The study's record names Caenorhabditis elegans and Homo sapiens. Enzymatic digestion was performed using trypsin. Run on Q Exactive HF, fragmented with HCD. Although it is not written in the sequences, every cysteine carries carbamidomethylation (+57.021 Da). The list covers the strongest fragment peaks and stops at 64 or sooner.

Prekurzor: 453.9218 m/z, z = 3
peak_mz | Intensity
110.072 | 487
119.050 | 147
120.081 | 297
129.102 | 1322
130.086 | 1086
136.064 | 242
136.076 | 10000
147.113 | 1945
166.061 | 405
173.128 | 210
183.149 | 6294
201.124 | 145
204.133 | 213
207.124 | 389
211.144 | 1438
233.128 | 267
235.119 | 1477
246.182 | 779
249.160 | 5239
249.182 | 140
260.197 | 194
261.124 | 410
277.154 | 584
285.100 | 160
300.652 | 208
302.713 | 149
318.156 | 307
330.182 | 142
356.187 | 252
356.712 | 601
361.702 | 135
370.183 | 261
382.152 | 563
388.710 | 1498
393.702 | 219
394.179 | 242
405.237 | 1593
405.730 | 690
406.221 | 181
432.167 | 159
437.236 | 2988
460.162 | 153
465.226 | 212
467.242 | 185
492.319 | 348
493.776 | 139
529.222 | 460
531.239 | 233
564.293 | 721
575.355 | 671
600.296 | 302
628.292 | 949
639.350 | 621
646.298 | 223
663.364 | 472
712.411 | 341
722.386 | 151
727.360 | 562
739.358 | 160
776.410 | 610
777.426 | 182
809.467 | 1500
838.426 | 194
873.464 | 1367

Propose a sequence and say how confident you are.
IYPLPHM[Oxidation]FVVK
Estimated confidence: firm, 99%
Lower-ranked matches: none

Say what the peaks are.
110.072 (imm. H); 120.081 (imm. F); 129.102 (y1-H2O); 130.086 (y1-NH3); 136.076 (imm. Y); 147.113 (y1); 173.128 (y3++); 183.149 (int PL-CO); 207.124 (int PH-CO); 211.144 (int PL); 233.128 (int YP-CO); 235.119 (int PH); 246.182 (y2); 249.160 (a2); 261.124 (int YP); 277.154 (b2); 285.100 (int HM[Oxidation]); 356.712 (y6-CH4SO++); 382.152 (int PHM[Oxidation]); 388.710 (y6++); 394.179 (int M[Oxidation]FV); 405.237 (y7-CH4SO++); 432.167 (int HM[Oxidation]F); 437.236 (y7++); 492.319 (y4); 493.776 (y8++); 529.222 (int PHM[Oxidation]F); 531.239 (int HM[Oxidation]FV); 575.355 (y5-CH4SO); 628.292 (int PHM[Oxidation]FV); 639.350 (y5); 712.411 (y6-CH4SO); 727.360 (int PHM[Oxidation]FVV); 739.358 (int PLPHM[Oxidation]F); 776.410 (y6); 809.467 (y7-CH4SO); 873.464 (y7)

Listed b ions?
b2.

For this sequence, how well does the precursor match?
The calculated value is m/z 453.9213, and the resulting error is +1.1 ppm.